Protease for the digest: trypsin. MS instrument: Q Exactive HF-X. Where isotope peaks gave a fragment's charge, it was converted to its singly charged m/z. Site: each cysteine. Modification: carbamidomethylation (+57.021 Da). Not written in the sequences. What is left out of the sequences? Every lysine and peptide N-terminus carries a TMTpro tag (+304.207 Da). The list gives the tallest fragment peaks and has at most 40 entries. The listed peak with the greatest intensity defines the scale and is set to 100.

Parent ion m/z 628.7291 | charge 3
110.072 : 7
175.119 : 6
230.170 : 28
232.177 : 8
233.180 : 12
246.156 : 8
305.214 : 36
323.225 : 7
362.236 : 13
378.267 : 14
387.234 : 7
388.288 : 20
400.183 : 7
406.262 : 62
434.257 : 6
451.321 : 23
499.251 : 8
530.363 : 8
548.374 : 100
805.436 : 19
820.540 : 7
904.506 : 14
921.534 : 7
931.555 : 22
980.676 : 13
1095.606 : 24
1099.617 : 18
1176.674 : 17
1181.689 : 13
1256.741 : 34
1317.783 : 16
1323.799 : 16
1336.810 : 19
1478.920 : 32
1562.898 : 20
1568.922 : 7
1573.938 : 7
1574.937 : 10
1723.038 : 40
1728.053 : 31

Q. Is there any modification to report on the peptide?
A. The answer is no.

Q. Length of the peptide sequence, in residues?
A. 9 residues long.

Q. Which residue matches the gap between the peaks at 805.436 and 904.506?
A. Gap of 99.070 observed, consistent with residue mass 99.068 for valine (V).

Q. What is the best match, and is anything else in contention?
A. TPSTNVKPK - 99%

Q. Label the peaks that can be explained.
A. y1 at 451.321, y2 at 548.374, y3 at 980.676, y8 at 1478.920, b1 at 406.262, b5 at 805.436, b6 at 904.506, b7 at 1336.810, y2-H2O at 530.363, a1 at 378.267, int(PSTN) at 400.183, int(PSTNV) at 499.251, int(PSTNVK) at 931.555, intact tag at 305.214

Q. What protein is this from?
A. Palladin (PALLD, Q8WX93), residues 147 to 155.

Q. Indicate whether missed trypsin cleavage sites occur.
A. None present.